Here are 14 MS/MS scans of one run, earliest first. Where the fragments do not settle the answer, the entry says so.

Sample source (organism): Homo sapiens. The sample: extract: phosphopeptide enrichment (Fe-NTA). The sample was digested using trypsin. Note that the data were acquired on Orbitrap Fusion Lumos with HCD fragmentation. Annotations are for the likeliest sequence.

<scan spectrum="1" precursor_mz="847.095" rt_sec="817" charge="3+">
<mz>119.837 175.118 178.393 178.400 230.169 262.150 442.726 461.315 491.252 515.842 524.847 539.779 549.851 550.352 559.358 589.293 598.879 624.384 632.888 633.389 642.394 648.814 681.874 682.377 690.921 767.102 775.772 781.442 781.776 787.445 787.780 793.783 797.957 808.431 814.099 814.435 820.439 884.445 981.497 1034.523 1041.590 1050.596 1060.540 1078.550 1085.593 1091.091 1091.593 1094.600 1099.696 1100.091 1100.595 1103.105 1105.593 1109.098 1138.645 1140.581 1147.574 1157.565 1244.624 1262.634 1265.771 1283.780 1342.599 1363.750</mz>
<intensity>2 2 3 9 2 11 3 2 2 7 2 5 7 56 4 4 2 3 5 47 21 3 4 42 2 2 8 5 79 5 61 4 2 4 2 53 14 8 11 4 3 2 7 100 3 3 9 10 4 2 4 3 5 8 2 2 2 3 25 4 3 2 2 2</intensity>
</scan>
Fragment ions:
| m/z | ion |
|---|---|
| 175.118 | y1 |
| 262.150 | y2 |
| 589.293 | y5 |
| 884.445 | y8 |
| 442.726 | y8^2 |
| 981.497 | y9 |
| 491.252 | y9^2 |
| 1078.550 | y10 |
| 539.779 | y10^2 |
| 1342.599 | y12 |
| 461.315 | b1 |
| 515.842 | b3^2 |
| 1060.540 | y10-18 |
| 1147.574 | y11-98 |
| 1244.624 | y12-98 |
| 1099.696 | b4-98 |
| 550.352 | b4-98^2 |
| 598.879 | b5-98^2 |
| 1363.750 | b6-98 |
| 682.377 | b6-98^2 |
| 814.435 | precursor-98^3 |
Sequences that fit:
  [TMTpro]-RK[TMTpro]HS[Phospho]PS[Phospho]PPPPTPTESR (0.99)
Chemical formula: C92[13C]14H175N27[15N]4O36P2; Bond coverage: 9 of 15; From protein: SWI/SNF complex subunit SMARCC1 (SMARCC1, Q92922)

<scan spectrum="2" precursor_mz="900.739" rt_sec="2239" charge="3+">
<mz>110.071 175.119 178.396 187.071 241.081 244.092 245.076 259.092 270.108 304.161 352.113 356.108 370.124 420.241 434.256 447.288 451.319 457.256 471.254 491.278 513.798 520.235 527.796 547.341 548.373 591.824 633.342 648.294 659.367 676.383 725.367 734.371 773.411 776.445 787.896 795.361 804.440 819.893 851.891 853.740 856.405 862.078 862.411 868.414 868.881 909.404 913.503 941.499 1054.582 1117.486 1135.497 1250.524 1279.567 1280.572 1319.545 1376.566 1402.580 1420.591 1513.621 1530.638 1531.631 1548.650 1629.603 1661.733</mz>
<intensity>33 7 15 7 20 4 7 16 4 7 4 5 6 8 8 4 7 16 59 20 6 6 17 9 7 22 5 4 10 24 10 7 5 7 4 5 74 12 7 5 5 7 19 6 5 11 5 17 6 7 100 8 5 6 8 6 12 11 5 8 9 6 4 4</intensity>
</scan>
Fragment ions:
| m/z | ion |
|---|---|
| 175.119 | y1 |
| 304.161 | y2 |
| 520.235 | y4 |
| 648.294 | y5 |
| 795.361 | y6 |
| 909.404 | y7 |
| 1135.497 | y9 |
| 1250.524 | y10 |
| 434.256 | b1 |
| 547.341 | b2 |
| 676.383 | b3 |
| 804.440 | b4 |
| 941.499 | b5 |
| 471.254 | b5^2 |
| 1054.582 | b6 |
| 527.796 | b6^2 |
| 591.824 | b7^2 |
| 1117.486 | y9-18 |
| 1319.545 | y11-98 |
| 1420.591 | y12-98 |
| 1548.650 | y13-98 |
| 1629.603 | y13-17 |
| 1661.733 | y14-98 |
| 633.342 | b8-18^2 |
| 734.371 | b10-98^2 |
| 776.445 | a4 |
| 913.503 | a5 |
| 241.081 | internal EE-18 |
| 244.092 | internal EN |
| 259.092 | internal EE |
| 110.071 | imm(H) |
Sequences that fit:
  [TMTpro]-ELEQHIQTS[Phospho]DPENFQSEER (0.55)
  [TMTpro]-ELEQHIQT[Phospho]SDPENFQSEER (0.40)
From protein: Ubiquitin carboxyl-terminal hydrolase 47 (USP47, Q96K76)

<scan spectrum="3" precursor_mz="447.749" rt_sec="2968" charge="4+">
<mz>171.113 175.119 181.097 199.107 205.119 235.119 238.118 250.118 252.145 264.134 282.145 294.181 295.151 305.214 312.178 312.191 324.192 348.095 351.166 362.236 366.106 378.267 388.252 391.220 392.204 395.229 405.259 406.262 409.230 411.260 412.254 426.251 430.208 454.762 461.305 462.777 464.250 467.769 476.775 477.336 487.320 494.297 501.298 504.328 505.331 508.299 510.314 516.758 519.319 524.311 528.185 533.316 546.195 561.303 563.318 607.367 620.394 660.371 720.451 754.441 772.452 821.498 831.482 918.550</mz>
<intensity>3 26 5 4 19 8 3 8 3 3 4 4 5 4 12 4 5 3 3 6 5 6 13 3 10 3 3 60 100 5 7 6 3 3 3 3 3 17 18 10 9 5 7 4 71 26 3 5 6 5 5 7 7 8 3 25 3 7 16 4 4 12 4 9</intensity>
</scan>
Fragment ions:
| m/z | ion |
|---|---|
| 175.119 | y1 |
| 312.178 | y2 |
| 409.230 | y3 |
| 205.119 | y3^2 |
| 508.299 | y4 |
| 607.367 | y5 |
| 720.451 | y6 |
| 821.498 | y7 |
| 918.550 | y8 |
| 406.262 | b1 |
| 505.331 | b2 |
| 295.151 | y2-17 |
| 391.220 | y3-18 |
| 392.204 | y3-17 |
| 501.298 | y9-98^2 |
| 487.320 | b2-18 |
| 772.452 | b5-98 |
| 378.267 | a1 |
| 477.336 | a2 |
| 171.113 | internal PT-28 |
| 181.097 | internal PT-18 |
| 199.107 | internal PT |
| 235.119 | internal PH |
| 294.181 | internal PTL-18 |
| 312.191 | internal PTL |
| 348.095 | internal PST[Phospho]-18 |
| 366.106 | internal PST[Phospho] |
| 411.260 | internal PTLV |
| 305.214 | tag ion |
Sequences that fit:
  [TMTpro]-TVPST[Phospho]PTLVVPHR (0.85)
  [TMTpro]-TVPS[Phospho]TPTLVVPHR (0.10)
Chemical formula: C71[13C]7H132N19[15N]2O24P; Bond coverage: 10 of 12; From protein: Nucleoprotein TPR (TPR, P12270)

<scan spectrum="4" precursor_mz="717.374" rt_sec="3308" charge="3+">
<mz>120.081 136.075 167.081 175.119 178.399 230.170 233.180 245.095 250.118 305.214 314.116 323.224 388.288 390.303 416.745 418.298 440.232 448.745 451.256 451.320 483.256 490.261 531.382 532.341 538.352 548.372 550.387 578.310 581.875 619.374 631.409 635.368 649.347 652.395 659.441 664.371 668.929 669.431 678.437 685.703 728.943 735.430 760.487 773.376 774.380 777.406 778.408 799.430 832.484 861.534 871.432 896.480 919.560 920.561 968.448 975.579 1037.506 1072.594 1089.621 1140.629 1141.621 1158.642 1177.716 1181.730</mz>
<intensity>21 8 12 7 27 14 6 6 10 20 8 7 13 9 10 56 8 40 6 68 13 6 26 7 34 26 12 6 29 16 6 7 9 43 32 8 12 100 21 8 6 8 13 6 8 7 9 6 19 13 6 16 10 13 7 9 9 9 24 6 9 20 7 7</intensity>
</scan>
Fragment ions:
| m/z | ion |
|---|---|
| 451.320 | y1 |
| 548.372 | y2 |
| 418.298 | b1 |
| 532.341 | b2 |
| 619.374 | b3 |
| 631.409 | y3-98 |
| 390.303 | a1 |
| 120.081 | imm(F) |
| 305.214 | tag ion |
Sequences that fit:
  [TMTpro]-LNSPEETAFQT[Phospho]PK[TMTpro] (0.90)
  [TMTpro]-LNSPEET[Phospho]AFQTPK[TMTpro] (0.10)
Chemical formula: C80[13C]14H151N18[15N]4O32P; Bond coverage: 5 of 12; From protein: Nucleoporin NDC1 (NDC1, Q9BTX1)

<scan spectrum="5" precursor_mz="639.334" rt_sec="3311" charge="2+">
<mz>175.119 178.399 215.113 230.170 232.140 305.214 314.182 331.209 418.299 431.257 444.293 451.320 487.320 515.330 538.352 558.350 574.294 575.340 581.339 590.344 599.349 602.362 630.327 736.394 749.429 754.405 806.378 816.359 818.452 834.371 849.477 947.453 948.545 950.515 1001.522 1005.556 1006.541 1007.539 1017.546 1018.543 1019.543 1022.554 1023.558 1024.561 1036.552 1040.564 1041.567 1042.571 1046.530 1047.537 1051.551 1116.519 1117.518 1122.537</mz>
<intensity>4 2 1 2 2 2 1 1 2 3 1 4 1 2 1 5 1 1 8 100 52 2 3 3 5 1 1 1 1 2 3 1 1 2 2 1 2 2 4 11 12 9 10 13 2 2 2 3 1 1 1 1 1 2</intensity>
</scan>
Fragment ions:
| m/z | ion |
|---|---|
| 175.119 | y1 |
| 232.140 | y2 |
| 331.209 | y3 |
| 444.293 | y4 |
| 515.330 | y5 |
| 602.362 | y6 |
| 749.429 | y7 |
| 834.371 | b5 |
| 947.453 | b6 |
| 1046.530 | b7 |
| 215.113 | y2-17 |
| 314.182 | y3-17 |
| 818.452 | y8-98 |
| 431.257 | b2-98 |
| 736.394 | b5-98 |
| 816.359 | b5-18 |
| 849.477 | b6-98 |
| 948.545 | b7-98 |
| 806.378 | a5 |
| 590.344 | precursor-98^2 |
| 630.327 | precursor-18^2 |
| 305.214 | tag ion |
| 1047.537 | b7 isotope |
Sequences that fit:
  [TMTpro]-GS[Phospho]FSALVGR (0.99)
Chemical formula: C47[13C]7H90N13[15N]2O18P; Bond coverage: 7 of 8; From protein: Cullin-4A (CUL4A, Q13619)

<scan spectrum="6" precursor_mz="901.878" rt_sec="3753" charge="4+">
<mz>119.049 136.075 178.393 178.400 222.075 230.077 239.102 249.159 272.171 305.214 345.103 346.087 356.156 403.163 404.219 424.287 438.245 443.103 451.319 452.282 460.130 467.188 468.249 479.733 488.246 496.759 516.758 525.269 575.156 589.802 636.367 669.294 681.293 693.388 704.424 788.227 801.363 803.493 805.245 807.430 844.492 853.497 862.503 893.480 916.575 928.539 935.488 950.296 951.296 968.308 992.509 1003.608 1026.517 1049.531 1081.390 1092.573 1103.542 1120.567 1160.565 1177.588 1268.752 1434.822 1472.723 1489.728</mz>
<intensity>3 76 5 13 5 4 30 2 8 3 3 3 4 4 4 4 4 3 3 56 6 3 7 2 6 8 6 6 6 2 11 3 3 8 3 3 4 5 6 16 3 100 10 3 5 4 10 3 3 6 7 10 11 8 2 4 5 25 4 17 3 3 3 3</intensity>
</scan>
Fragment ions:
| m/z | ion |
|---|---|
| 239.102 | y2 |
| 452.282 | b1 |
| 636.367 | b3 |
| 693.388 | b4 |
| 807.430 | b5 |
| 935.488 | b6 |
| 992.509 | b7 |
| 1049.531 | b8 |
| 1120.567 | b9 |
| 1177.588 | b10 |
| 1489.728 | b13 |
| 1103.542 | b9-17 |
| 1160.565 | b10-17 |
| 424.287 | a1 |
| 1092.573 | a9 |
| 230.077 | internal DN |
| 345.103 | internal DND |
| 346.087 | internal DDD |
| 356.156 | internal PSGN |
| 460.130 | internal DNDD |
| 136.075 | imm(Y) |
| 305.214 | tag ion |
Sequences that fit:
  [TMTpro]-FPSGNQGGAGPSQGSGGGTGGS[Phospho]VYTEDNDDDLYG (0.30)
  [TMTpro]-FPSGNQGGAGPSQGS[Phospho]GGGTGGSVYTEDNDDDLYG (0.25)
  [TMTpro]-FPSGNQGGAGPSQGSGGGTGGSVYT[Phospho]EDNDDDLYG (0.15)
  [TMTpro]-FPSGNQGGAGPSQGSGGGT[Phospho]GGSVYTEDNDDDLYG (0.10)

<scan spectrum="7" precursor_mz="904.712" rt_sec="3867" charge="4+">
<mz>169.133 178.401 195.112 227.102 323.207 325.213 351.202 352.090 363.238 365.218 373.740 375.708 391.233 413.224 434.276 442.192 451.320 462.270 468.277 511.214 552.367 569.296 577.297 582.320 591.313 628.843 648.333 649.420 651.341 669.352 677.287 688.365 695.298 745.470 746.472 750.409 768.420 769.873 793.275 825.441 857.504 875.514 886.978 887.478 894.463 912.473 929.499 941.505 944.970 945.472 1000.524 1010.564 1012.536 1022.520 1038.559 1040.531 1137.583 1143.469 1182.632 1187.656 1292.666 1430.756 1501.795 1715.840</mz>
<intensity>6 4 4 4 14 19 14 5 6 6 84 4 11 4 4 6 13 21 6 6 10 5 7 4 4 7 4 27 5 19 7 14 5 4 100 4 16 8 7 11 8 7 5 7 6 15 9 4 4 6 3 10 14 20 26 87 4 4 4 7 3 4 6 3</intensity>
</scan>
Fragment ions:
| m/z | ion |
|---|---|
| 451.320 | y1 |
| 552.367 | y2 |
| 649.420 | y3 |
| 325.213 | y3^2 |
| 746.472 | y4 |
| 373.740 | y4^2 |
| 875.514 | y5 |
| 1187.656 | y8 |
| 769.873 | y11^2 |
| 944.970 | y15^2 |
| 468.277 | b1 |
| 582.320 | b3 |
| 669.352 | b4 |
| 768.420 | b5 |
| 825.441 | b6 |
| 912.473 | b7 |
| 1040.531 | b8 |
| 1137.583 | b9 |
| 1430.756 | b12 |
| 1501.795 | b13 |
| 857.504 | y5-18 |
| 628.843 | y9-98^2 |
| 651.341 | b4-18 |
| 750.409 | b5-18 |
| 894.463 | b7-18 |
| 1022.520 | b8-18 |
| 1012.536 | a8 |
| 195.112 | internal PP |
| 227.102 | internal PE |
| 351.202 | internal PGPV |
| 352.090 | internal PSS[Phospho] |
| 365.218 | internal PPVA |
| 391.233 | internal PPPV |
| 442.192 | internal PSQE |
| 462.270 | internal PPPVA |
| 577.297 | internal PEPGPV |
| 591.313 | internal PPVAPE |
| 945.472 | y15^2 isotope |
Sequences that fit:
  [TMTpro]-YGGSVGSQPPPVAPEPGPVPSS[Phospho]PSQEPPTK[TMTpro] (0.95)
Chemical formula: C146[13C]14H250N35[15N]4O53P; Bond coverage: 18 of 29; From protein: UBX domain-containing protein 1 (UBXN1, Q04323)

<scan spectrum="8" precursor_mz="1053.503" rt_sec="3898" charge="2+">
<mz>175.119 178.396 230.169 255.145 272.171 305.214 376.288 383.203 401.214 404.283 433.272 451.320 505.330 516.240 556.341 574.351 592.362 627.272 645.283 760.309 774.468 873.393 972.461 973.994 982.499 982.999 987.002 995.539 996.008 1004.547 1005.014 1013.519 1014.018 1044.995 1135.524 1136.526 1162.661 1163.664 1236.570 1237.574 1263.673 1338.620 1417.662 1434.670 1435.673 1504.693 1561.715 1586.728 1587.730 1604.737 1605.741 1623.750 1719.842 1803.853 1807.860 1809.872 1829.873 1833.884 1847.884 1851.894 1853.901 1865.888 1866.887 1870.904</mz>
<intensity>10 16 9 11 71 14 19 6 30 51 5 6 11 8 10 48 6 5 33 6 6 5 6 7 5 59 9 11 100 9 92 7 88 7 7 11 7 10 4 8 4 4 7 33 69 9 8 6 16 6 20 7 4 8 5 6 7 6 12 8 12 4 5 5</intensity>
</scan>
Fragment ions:
| m/z | ion |
|---|---|
| 175.119 | y1 |
| 272.171 | y2 |
| 401.214 | y3 |
| 516.240 | y4 |
| 645.283 | y5 |
| 760.309 | y6 |
| 873.393 | y7 |
| 972.461 | y8 |
| 1135.524 | y9 |
| 1236.570 | y10 |
| 1434.670 | y12 |
| 404.283 | b1 |
| 505.330 | b2 |
| 255.145 | y2-17 |
| 383.203 | y3-18 |
| 627.272 | y5-18 |
| 1604.737 | y14-98 |
| 574.351 | b3-98 |
| 376.288 | a1 |
| 1044.995 | precursor-17^2 |
| 305.214 | tag ion |
Sequences that fit:
  [TMTpro]-VTS[Phospho]PTTYVLDEDEPR (0.98)
Chemical formula: C82[13C]7H142N19[15N]2O35P; Bond coverage: 13 of 14; From protein: Cytosolic carboxypeptidase 1 (AGTPBP1, Q9UPW5)

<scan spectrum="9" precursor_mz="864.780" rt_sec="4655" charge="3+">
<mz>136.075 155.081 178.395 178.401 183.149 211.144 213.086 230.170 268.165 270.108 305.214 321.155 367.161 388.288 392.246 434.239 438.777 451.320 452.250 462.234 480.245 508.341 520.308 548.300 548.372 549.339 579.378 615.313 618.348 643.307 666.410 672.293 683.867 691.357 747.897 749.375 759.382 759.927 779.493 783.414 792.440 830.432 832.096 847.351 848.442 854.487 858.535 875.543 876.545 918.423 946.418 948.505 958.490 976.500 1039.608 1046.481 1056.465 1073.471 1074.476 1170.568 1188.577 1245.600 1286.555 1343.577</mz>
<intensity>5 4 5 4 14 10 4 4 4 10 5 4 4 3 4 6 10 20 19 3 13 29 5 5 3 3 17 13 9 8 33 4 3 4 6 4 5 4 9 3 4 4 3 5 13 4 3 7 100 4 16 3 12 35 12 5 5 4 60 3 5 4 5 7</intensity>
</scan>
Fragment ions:
| m/z | ion |
|---|---|
| 451.320 | y1 |
| 508.341 | y2 |
| 579.378 | y3 |
| 666.410 | y4 |
| 779.493 | y5 |
| 876.545 | y6 |
| 438.777 | y6^2 |
| 1039.608 | y7 |
| 520.308 | y7^2 |
| 759.927 | y12^2 |
| 392.246 | b1 |
| 847.351 | b6 |
| 946.418 | b7 |
| 1074.476 | b8 |
| 1286.555 | b10 |
| 1343.577 | b11 |
| 858.535 | y6-18 |
| 548.300 | b3-18 |
| 749.375 | b6-98 |
| 848.442 | b7-98 |
| 976.500 | b8-98 |
| 1056.465 | b8-18 |
| 1188.577 | b10-98 |
| 1245.600 | b11-98 |
| 918.423 | a7 |
| 1046.481 | a8 |
| 155.081 | internal GP |
| 183.149 | internal PL-28 |
| 211.144 | internal PL |
| 213.086 | internal PD |
| 268.165 | internal GPL |
| 270.108 | internal PDG |
| 367.161 | internal PDGP |
| 480.245 | internal PDGPL |
| 643.307 | internal PDGPLY |
| 136.075 | imm(Y) |
| 305.214 | tag ion |
Sequences that fit:
  [TMTpro]-SSSGS[Phospho]GVQPDGPLYPLSAGK[TMTpro] (0.35)
  [TMTpro]-SSS[Phospho]GSGVQPDGPLYPLSAGK[TMTpro] (0.35)
  [TMTpro]-SS[Phospho]SGSGVQPDGPLYPLSAGK[TMTpro] (0.30)
From protein: Ubiquitin carboxyl-terminal hydrolase 45 (USP45, Q70EL2)

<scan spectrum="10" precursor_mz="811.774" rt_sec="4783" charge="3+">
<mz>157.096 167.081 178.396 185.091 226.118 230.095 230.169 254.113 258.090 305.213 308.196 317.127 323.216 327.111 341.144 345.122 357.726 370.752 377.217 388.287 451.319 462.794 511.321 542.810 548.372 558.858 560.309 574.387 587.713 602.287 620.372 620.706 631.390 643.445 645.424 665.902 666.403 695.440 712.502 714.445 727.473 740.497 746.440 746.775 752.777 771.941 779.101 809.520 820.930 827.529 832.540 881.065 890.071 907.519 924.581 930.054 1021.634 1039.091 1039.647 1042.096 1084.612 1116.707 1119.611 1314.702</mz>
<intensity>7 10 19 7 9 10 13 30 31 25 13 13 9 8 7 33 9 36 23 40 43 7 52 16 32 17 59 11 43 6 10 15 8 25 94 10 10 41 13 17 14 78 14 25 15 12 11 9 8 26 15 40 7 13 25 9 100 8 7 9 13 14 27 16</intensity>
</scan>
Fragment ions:
| m/z | ion |
|---|---|
| 451.319 | y1 |
| 548.372 | y2 |
| 645.424 | y3 |
| 323.216 | y3^2 |
| 1119.611 | y7 |
| 560.309 | y7^2 |
| 930.054 | y11^2 |
| 1314.702 | b9 |
| 714.445 | y4-98 |
| 357.726 | y4-98^2 |
| 827.529 | y5-98 |
| 924.581 | y6-98 |
| 462.794 | y6-98^2 |
| 1021.634 | y7-98 |
| 511.321 | y7-98^2 |
| 727.473 | y8-98^2 |
| 832.540 | y10-98^2 |
| 881.065 | y11-98^2 |
| 157.096 | internal SP-28 |
| 167.081 | internal SP-18 |
| 185.091 | internal SP |
| 230.095 | internal PC[Carbamidomethyl]-28 |
| 258.090 | internal PC[Carbamidomethyl] |
| 308.196 | internal PPL |
| 327.111 | internal SPC[Carbamidomethyl]-18 |
| 345.122 | internal SPC[Carbamidomethyl] |
| 643.445 | internal PLK[TMTpro] |
| 740.497 | internal PPLK[TMTpro] |
| 305.213 | tag ion |
Sequences that fit:
  [Acetyl]-TSPC[Carbamidomethyl]SPPLK[TMTpro]PPIS[Phospho]PPK[TMTpro] (0.99)
Chemical formula: C95[13C]14H180N21[15N]4O32PS; Bond coverage: 5 of 15; From protein: Actin maturation protease (ACTMAP, Q5BKX5)

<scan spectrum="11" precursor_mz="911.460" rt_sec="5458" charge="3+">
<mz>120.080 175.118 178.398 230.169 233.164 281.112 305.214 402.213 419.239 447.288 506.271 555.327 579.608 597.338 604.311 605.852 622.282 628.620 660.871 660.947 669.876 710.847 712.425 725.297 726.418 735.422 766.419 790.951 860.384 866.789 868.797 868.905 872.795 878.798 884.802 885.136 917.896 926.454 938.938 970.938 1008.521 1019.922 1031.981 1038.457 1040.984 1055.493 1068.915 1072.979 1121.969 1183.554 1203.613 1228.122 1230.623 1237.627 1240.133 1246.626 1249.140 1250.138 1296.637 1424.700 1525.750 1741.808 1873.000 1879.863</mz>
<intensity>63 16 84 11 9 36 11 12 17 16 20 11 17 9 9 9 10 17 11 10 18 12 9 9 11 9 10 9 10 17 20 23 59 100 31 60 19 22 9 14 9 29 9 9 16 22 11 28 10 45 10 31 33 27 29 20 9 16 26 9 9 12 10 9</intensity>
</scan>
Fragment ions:
| m/z | ion |
|---|---|
| 175.118 | y1 |
| 419.239 | y3 |
| 506.271 | y4 |
| 766.419 | y6 |
| 926.454 | y7 |
| 1055.493 | y8 |
| 1183.554 | y9 |
| 1296.637 | y10 |
| 1424.700 | y11 |
| 1525.750 | y12 |
| 1741.808 | y14 |
| 604.311 | b5^2 |
| 402.213 | y3-17 |
| 447.288 | b3-98^2 |
| 555.327 | b5-98^2 |
| 605.852 | b6-98^2 |
| 669.876 | b7-98^2 |
| 726.418 | b8-98^2 |
| 1008.521 | b12-98^2 |
| 1230.623 | b16-98^2 |
| 878.798 | precursor-98^3 |
| 120.080 | imm(F) |
| 305.214 | tag ion |
Sequences that fit:
  [TMTpro]-K[TMTpro]SS[Phospho]SETQIQEC[Carbamidomethyl]FLSPFR (0.80)
  [TMTpro]-K[TMTpro]S[Phospho]SSETQIQEC[Carbamidomethyl]FLSPFR (0.15)
From protein: DNA repair and recombination protein RAD54-like (RAD54L, Q92698)

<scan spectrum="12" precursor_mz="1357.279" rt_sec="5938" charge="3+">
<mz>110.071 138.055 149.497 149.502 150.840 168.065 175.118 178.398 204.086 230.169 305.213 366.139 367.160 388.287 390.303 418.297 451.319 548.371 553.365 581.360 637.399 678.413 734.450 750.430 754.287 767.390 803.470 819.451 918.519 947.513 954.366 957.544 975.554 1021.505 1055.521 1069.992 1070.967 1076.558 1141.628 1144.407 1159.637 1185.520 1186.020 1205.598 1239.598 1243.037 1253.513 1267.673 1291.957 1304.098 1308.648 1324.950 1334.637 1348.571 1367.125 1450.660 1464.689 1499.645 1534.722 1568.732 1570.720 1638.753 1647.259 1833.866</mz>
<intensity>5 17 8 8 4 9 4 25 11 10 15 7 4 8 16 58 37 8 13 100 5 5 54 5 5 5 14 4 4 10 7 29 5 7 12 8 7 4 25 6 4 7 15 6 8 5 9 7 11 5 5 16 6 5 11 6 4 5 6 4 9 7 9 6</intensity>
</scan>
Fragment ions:
| m/z | ion |
|---|---|
| 451.319 | y1 |
| 637.399 | y2 |
| 734.450 | y3 |
| 1055.521 | y6 |
| 1239.598 | y8 |
| 418.297 | b1 |
| 581.360 | b2 |
| 678.413 | b3 |
| 947.513 | b6 |
| 1076.558 | b7 |
| 1205.598 | b8 |
| 1334.637 | b9 |
| 1534.722 | b11 |
| 1833.866 | b14 |
| 1304.098 | b21^2 |
| 803.470 | y4-98 |
| 957.544 | y6-98 |
| 1141.628 | y8-98 |
| 1069.992 | y17-98^2 |
| 1367.125 | b23-98^2 |
| 390.303 | a1 |
| 553.365 | a2 |
| 367.160 | internal PPGD |
| 110.071 | imm(H) |
| 305.213 | tag ion |
Sequences that fit:
  [TMTpro]-LYPPGDEEEAELADSSGLYHEGS[Phospho]PSPGS[Phospho]PWK[TMTpro] (0.95)
Chemical formula: C162[13C]14H261N37[15N]4O65P2; Bond coverage: 15 of 30; From protein: NFATC2-interacting protein (NFATC2IP, Q8NCF5)

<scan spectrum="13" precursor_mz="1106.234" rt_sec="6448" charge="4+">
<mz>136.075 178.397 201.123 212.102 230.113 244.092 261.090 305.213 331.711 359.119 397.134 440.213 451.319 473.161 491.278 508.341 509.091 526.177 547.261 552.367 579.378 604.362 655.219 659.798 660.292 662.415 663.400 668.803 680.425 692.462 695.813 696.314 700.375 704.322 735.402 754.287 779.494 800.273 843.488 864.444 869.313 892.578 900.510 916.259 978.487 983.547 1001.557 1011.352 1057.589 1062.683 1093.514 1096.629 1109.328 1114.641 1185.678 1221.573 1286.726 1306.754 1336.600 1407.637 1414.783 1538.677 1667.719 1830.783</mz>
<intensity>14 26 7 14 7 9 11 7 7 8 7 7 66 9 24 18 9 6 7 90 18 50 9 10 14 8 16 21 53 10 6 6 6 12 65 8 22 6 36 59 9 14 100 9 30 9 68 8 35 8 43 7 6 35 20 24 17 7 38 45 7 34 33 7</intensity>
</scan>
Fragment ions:
| m/z | ion |
|---|---|
| 451.319 | y1 |
| 552.367 | y2 |
| 680.425 | y3 |
| 843.488 | y4 |
| 900.510 | y5 |
| 1001.557 | y6 |
| 1114.641 | y7 |
| 1185.678 | y8 |
| 1286.726 | y9 |
| 1414.783 | y10 |
| 491.278 | b2 |
| 604.362 | b3 |
| 735.402 | b4 |
| 864.444 | b5 |
| 978.487 | b6 |
| 1093.514 | b7 |
| 1221.573 | b8 |
| 1336.600 | b9 |
| 1407.637 | b10 |
| 1538.677 | b11 |
| 1667.719 | b12 |
| 1830.783 | b13 |
| 662.415 | y3-18 |
| 663.400 | y3-17 |
| 331.711 | y3-18^2 |
| 983.547 | y6-18 |
| 1096.629 | y7-18 |
| 212.102 | internal QT-18 |
| 230.113 | internal QT |
| 244.092 | internal EN |
| 261.090 | internal ME |
| 359.119 | internal END |
| 473.161 | internal NDQD |
| 136.075 | imm(Y) |
| 305.213 | tag ion |
Sequences that fit:
  [TMTpro]-GELMENDQDAMEYS[Phospho]S[Phospho]EEEEVDLQTALTGYQTK[TMTpro] (0.90)
Chemical formula: C167[13C]14H285N39[15N]4O76P2S2; Bond coverage: 22 of 31; From protein: Probable ATP-dependent RNA helicase DDX46 (DDX46, Q7L014)

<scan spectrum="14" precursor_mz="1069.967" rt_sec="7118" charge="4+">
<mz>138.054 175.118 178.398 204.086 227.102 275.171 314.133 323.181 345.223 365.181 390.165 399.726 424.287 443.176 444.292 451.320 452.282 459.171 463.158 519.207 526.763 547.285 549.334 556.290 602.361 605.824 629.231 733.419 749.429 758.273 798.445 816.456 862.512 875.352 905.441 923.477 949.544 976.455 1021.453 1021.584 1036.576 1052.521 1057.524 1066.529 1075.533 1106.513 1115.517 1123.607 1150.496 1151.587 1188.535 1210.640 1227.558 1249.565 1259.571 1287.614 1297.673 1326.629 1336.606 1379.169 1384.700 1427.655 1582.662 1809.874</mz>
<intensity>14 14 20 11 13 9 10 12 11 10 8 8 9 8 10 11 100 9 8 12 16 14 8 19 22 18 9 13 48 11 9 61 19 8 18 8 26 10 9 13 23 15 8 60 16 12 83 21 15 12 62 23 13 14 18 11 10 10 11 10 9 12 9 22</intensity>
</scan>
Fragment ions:
| m/z | ion |
|---|---|
| 175.118 | y1 |
| 976.455 | y8 |
| 1188.535 | y10 |
| 1259.571 | y11 |
| 1582.662 | y13 |
| 1021.453 | b6 |
| 1150.496 | b7 |
| 1249.565 | b8 |
| 923.477 | b6-98 |
| 1052.521 | b7-98 |
| 1151.587 | b8-98 |
Sequences that fit:
  [TMTpro]-SYLS[Phospho]GEEVEDDLDLVGAPEYEC[Carbamidomethyl]YAPDTEELEAER (0.45)
  [TMTpro]-S[Phospho]YLSGEEVEDDLDLVGAPEYEC[Carbamidomethyl]YAPDTEELEAER (0.15)